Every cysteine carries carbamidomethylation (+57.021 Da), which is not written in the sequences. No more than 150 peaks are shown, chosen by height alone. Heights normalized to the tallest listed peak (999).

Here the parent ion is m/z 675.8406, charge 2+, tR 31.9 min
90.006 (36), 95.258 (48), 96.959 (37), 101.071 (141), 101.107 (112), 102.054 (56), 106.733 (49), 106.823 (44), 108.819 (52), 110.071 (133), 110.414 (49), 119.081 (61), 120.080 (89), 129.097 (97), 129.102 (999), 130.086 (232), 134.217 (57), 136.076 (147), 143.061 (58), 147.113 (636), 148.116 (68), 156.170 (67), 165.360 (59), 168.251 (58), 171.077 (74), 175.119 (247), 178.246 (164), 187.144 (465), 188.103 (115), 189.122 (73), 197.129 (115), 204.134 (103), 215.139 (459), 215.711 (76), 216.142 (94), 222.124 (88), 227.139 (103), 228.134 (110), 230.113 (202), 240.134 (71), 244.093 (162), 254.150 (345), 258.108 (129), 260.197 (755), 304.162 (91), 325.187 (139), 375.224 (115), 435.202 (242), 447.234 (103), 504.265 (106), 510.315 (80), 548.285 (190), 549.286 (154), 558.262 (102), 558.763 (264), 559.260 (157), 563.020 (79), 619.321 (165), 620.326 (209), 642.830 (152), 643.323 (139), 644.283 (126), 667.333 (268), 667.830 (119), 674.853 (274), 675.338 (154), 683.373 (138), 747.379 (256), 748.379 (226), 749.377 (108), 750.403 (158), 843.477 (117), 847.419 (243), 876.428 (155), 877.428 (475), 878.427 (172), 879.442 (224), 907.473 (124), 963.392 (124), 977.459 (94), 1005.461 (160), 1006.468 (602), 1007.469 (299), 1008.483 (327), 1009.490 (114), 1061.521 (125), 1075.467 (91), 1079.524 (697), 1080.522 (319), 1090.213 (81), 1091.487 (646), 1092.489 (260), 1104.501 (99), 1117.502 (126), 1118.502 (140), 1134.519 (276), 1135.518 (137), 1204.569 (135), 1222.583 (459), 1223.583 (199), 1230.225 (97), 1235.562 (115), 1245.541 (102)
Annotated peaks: 147.113 y1 | 260.197 y2 | 375.224 y3 | 504.265 y4 | 750.403 y6 | 879.442 y7 | 1008.483 y8 | 1079.524 y9 | 1222.583 y10 | 847.419 b7 | 1091.487 b9 | 1204.569 b10 | 129.102 y1-H2O | 130.086 y1-NH3 | 1061.521 y9-H2O | 254.150 b2-H2O | 325.187 b3-H2O | 101.107 a1 | 667.333 precursor-NH3++ | 102.054 imm E | 120.080 imm F | 148.116 y1 M+1 | 667.830 precursor-NH3++ M+1 | 1009.490 y8 M+1 | 1080.522 y9 M+1 | 1092.489 b9 M+1 | 1223.583 y10 M+1
Candidate: KE(me)AEEFVEDIK, very likely
PTMs: methylation on E2
Chemical formula: C60H95N13O22
Error: -3.6 ppm
Source protein: YtxH domain-containing protein (CLI71_02475, A0A0H5B1C9)
Organism: Prevotella intermedia

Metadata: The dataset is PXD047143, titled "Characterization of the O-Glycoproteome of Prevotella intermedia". Species: Prevotella intermedia ATCC 25611 = DSM 20706. Experimental condition: strain: ATCC 25611. For digestion, trypsin was used. What were the spectra measured on? Orbitrap Fusion Lumos.